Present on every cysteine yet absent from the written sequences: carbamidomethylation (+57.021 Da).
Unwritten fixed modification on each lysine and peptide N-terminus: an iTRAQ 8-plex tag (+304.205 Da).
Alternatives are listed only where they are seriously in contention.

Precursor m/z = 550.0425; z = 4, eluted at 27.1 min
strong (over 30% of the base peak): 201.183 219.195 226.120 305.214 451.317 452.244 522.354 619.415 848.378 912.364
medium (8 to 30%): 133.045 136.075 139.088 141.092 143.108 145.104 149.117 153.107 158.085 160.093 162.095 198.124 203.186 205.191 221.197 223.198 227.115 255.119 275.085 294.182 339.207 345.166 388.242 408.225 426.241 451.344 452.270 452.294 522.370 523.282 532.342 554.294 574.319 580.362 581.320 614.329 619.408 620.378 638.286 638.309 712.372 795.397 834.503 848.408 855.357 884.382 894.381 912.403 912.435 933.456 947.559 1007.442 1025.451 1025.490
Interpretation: M(+15.99)ADCGGLPQISQPAK
ID confidence: very high, 99%
Not ruled out: none found
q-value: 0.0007
Species: Felis catus
Assigned peaks: y1 (451.317), y2 (522.354), y3 (619.408), y5 (834.503), b1 (452.244), b2 (523.282), b3 (638.309), b5 (855.357), b6 (912.403), b7 (1025.451), b6-H2O (894.381), b7-H2O (1007.442), a6 (884.382), int. PQISQ (554.294), tag ion (305.214)

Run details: Species: Felis catus. Sample details: time: 7 days post-infection. Peptides were produced with trypsin as the protease. Data were collected on TripleTOF 5600.